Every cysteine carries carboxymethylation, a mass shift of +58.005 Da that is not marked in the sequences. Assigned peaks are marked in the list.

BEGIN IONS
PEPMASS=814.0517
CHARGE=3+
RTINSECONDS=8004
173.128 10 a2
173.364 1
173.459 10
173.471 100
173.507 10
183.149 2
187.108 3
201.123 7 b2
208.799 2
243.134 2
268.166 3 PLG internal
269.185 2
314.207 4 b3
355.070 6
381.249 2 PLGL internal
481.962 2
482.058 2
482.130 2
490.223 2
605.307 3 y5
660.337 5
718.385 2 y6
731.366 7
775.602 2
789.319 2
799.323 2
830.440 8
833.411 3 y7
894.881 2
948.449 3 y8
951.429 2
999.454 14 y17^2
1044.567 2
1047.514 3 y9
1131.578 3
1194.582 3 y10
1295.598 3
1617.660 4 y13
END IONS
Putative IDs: {"SLLEPLGLCCTFVDDISAYHK": 0.99}
Modifications: only the fixed ones
Formula: C108H166N24O36S2
Error: -0.2 ppm
Explained intensity: 25%
Cleavages seen: 10 of 20
Apparently also in the isolation window: TASEM[+15.9949]VLADDNFSTIVAAVEEGR, charge 3, m/z 814.39; its peaks: 490.223 = y4 | 660.337 = y6 | 731.366 = y7 | 830.440 = y8 | 1044.567 = y10

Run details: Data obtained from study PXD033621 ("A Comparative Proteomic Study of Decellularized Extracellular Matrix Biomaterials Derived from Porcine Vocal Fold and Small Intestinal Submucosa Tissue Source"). The analysed material came from Sus scrofa. Recorded for this sample: material: vocal fold; treatment: decellularized. The peptides result from digestion with trypsin. Measurements were performed with Orbitrap Fusion as the instrument.